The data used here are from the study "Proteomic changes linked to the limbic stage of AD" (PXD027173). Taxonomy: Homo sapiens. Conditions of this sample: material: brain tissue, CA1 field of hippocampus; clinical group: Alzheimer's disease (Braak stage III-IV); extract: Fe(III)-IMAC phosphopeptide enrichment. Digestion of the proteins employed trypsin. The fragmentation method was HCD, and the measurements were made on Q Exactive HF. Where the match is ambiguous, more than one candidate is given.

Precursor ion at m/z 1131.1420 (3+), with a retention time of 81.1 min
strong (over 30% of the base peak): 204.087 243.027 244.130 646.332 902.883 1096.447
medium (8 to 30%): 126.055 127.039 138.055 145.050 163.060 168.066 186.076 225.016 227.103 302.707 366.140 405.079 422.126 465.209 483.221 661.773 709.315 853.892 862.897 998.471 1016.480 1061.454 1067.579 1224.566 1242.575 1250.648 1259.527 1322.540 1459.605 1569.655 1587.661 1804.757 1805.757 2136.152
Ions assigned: y6 646.332, y18^2+ 902.883, y10 1096.447, y2 244.130, y2-17 227.103, y12 1322.540, PGSGPS internal 483.221, b15-18 1569.655, y10-98 998.471, b12 1259.527, y18 iso1 1805.757, y18-98^2+ 853.892, b15 1587.661, b14 1459.605, y12-98 1224.566, y12^2+ 661.773, y18 1804.757
Assignment: LEEGVASDEEAEEAQPGSGPSPEPEGS[Phospho]PPAHPQ
ID confidence: tentative
Competing matches: none